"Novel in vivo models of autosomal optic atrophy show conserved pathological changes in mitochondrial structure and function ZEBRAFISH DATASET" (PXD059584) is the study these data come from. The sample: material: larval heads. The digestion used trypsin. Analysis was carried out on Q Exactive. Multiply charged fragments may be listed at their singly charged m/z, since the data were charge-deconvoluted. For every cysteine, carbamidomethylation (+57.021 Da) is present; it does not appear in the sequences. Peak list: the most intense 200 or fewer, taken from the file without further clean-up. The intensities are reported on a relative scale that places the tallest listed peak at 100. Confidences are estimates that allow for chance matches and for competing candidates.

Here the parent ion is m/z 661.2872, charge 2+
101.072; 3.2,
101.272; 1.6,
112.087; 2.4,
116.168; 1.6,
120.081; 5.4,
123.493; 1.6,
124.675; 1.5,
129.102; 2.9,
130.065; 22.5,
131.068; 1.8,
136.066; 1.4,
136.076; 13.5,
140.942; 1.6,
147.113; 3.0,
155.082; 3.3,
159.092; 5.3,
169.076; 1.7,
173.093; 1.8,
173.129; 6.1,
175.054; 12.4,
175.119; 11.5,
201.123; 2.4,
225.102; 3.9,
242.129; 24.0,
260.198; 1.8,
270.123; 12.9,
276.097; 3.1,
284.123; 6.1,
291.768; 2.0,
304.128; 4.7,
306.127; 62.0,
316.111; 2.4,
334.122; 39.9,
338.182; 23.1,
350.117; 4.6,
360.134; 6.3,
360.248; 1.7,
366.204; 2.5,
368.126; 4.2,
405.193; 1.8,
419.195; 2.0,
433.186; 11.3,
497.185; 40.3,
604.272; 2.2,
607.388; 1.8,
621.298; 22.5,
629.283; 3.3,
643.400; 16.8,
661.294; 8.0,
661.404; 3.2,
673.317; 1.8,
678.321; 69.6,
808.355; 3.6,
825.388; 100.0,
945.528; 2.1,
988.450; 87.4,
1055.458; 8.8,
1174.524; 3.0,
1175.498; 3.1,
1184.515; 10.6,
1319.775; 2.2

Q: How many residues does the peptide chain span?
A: Number of residues: 10.

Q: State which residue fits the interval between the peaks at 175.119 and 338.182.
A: The spacing of 163.063 matches tyrosine (Y), whose residue mass is 163.063.

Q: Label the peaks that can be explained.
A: y1 +R 175.119, y2 +Y 338.182, y5 +PGE 621.298, y6 +G 678.321, y7 +F 825.388, y8 +Y 988.450, y9 +W 1174.524, b2 +M(+15.99)W 334.122, b3 +Y 497.185, y5-NH3 604.272, y7-NH3 808.355, b2-CH4SO 270.123, b2-H2O 316.111, b3-CH4SO 433.186, a2 306.127, p-CH4SO 2+ 629.283, internal GP 155.082, internal PGE 284.123, imm. R-NH3 112.087, imm. F 120.081, imm. Y 136.076, imm. W 159.092

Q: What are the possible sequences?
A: M(+15.99)WYFGPGEYR
P(correct): 99%

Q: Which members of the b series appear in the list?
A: b2 and b3.

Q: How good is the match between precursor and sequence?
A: The m/z calculates to 661.2871, so the error is +0.1 ppm.

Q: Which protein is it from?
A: Crystallin, gamma M2d16 isoform X1 (crygm2d16, A0AB32TY76), residues 154 to 163 (not unique: other genes encoding it, 5).